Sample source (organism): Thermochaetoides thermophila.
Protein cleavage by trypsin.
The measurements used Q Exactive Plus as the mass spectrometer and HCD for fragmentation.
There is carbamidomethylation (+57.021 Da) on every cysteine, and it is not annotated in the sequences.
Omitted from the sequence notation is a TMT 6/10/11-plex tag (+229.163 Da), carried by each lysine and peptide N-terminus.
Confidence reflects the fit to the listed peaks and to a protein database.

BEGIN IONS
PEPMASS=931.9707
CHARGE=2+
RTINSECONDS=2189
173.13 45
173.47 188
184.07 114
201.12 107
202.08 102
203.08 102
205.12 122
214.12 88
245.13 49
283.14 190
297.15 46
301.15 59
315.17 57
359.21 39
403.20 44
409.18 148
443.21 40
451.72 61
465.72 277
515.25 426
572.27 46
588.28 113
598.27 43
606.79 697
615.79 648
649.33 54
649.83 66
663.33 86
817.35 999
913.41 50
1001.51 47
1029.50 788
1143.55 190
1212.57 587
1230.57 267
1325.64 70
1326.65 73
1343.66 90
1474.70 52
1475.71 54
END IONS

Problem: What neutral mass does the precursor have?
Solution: 1861.927 Da; that is (m/z − 1.00728) times 2.

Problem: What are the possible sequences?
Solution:
1. ENDNDIVNSIMALSV | 99%

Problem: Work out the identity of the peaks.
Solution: 173.13 = int. SI-28; 184.07 = int. NS-18; 201.12 = int. SI; 202.08 = int. NS; 203.08 = int. MA; 205.12 = y(2); 214.12 = int. VN; 245.13 = int. IM; 283.14 = int. VNS-18; 297.15 = int. NSI-18; 301.15 = int. VNS; 315.17 = int. NSI; 359.21 = b(1); 403.20 = int. SIMA; 588.28 = b(3); 817.35 = b(5); 913.41 = b(6)-17; 1001.51 = a(7); 1029.50 = b(7); 1143.55 = b(8); 1212.57 = b(9)-18; 1230.57 = b(9); 1325.64 = b(10)-18; 1326.65 = b(10)-18 isotope; 1343.66 = b(10); 1474.70 = b(11); 1475.71 = b(11) isotope

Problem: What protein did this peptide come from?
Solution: Nascent polypeptide-associated complex subunit alpha (CTHT_0014480, G0S1Q9, Chaetomium thermophilum), residues 188 to 202.

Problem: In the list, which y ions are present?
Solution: y2.